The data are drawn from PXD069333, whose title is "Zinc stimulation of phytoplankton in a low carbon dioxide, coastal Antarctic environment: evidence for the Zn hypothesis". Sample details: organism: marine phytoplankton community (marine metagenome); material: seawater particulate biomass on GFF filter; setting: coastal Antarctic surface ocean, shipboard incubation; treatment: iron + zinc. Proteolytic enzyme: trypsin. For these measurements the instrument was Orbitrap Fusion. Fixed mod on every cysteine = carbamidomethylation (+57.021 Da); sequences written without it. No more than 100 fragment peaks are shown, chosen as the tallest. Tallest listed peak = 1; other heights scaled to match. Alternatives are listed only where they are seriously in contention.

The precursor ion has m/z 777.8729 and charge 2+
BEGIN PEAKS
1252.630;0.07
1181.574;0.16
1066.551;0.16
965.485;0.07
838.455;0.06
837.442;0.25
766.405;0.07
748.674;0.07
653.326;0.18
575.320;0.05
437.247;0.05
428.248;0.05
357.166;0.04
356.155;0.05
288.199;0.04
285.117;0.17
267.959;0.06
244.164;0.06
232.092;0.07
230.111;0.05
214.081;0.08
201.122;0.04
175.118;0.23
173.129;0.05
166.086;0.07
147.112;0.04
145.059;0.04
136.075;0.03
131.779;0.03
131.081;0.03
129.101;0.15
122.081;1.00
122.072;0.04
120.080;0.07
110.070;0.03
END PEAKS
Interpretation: SGSAADTQALTDYVR [near certain]
Molecular formula: C64H103N19O26
Calculated mass: 1553.7322 Da
Precursor mass error: -0.6 ppm
Backbone bonds with an ion: 10 of 14
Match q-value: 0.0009
Precursor neutral mass: 1553.731 Da
Order taken from the database: S1-G2, T7-Q8, T11-D12, Y13-V14
Explained peaks: [(175.118, "y1"), (437.247, "y3"), (653.326, "y5"), (766.405, "y6"), (837.442, "y7"), (1066.551, "y9"), (1181.574, "y10"), (1252.630, "y11"), (145.059, "b2"), (232.092, "b3"), (214.081, "b3-H2O"), (285.117, "b4-H2O"), (356.155, "b5-H2O"), (230.111, "TQ internal"), (136.075, "Imm-Y")]